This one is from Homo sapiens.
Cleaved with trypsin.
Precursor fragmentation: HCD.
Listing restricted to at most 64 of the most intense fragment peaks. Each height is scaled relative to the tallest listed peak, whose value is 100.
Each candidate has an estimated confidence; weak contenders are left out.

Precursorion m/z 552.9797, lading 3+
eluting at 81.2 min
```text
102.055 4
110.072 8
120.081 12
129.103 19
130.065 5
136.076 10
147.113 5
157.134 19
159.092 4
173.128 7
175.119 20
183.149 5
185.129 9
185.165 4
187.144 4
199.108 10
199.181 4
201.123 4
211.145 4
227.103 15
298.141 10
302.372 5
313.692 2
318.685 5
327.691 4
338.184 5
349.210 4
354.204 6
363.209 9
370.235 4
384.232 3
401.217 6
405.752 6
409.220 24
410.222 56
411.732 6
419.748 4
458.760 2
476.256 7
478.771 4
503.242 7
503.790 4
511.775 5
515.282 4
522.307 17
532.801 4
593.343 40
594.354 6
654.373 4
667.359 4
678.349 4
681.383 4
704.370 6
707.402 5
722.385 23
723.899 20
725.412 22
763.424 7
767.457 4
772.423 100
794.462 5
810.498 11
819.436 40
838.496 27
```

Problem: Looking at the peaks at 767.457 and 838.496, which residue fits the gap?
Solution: A gap of 71.039 fits alanine (A), residue mass 71.037.

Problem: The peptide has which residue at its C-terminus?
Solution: It is arginine (R).

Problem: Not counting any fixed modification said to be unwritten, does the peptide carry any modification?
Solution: No.

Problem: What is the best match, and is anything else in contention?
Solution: IPIRWTAPEAIAYR
Probability correct: 99%

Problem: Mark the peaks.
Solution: 102.055 = immonium E; 136.076 = immonium Y; 157.134 = internal AI-CO; 159.092 = immonium W; 175.119 = y1; 183.149 = a2; 185.129 = internal AI; 199.108 = internal PE-CO; 211.145 = b2; 227.103 = internal PE; 298.141 = internal APE; 338.184 = y2; 384.232 = b6^2; 401.217 = y7-H2O^2; 409.220 = y3; 410.222 = y7^2; 419.748 = b7^2; 515.282 = y13^3; 522.307 = y4; 532.801 = b9^2; 593.343 = y5; 654.373 = internal PIRWT; 667.359 = y11^2; 704.370 = y6-H2O; 722.385 = y6; 723.899 = y12^2; 725.412 = internal PIRWTA; 763.424 = y13-H2O^2; 767.457 = b6; 772.423 = y13^2; 810.498 = a7; 819.436 = y7; 838.496 = b7